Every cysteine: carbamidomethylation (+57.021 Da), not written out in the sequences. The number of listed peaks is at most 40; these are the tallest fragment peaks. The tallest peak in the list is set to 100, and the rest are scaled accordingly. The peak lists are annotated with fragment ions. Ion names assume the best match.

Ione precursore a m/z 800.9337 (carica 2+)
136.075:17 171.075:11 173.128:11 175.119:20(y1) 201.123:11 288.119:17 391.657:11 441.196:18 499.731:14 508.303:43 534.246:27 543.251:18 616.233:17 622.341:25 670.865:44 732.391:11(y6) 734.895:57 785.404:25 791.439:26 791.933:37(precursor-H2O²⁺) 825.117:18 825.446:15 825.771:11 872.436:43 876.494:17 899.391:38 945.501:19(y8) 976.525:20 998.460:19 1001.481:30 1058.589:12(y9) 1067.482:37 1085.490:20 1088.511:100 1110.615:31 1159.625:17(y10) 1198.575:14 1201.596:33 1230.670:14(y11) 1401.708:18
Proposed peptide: QELATLNVVTEDLR 90%
Monoisotopic mass: 1599.8468 Da; Error: +3.8 ppm; Matched intensity: 13%; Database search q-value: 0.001; Order taken from the database: Q1-L3, N7-V8, V9-L13
Probably co-isolated: TPEQCPSVVSLLSESYNPHVR/3 at m/z 800.39, with y4 508.303, y5 622.341, y6 785.404, y7 872.436, b8 899.391, b9 998.460, y8 1001.481, b10 1085.490, y9 1088.511, b11 1198.575, y10 1201.596, y12 1401.708

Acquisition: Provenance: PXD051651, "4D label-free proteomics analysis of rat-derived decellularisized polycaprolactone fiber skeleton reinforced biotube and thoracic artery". Sample: Rattus norvegicus. The study profiles the proteins in two decellularized rat-derived scaffolds to judge their capacity to induce vascular regeneration as vascular grafts. It compares a decellularized polycaprolactone fiber skeleton reinforced biotube with decellularized thoracic artery using label-free proteomics. Sample conditions: material: decellularized polycaprolactone fiber reinforced biotube. Digestion protease: trypsin. Which instrument and fragmentation? Orbitrap Fusion and HCD.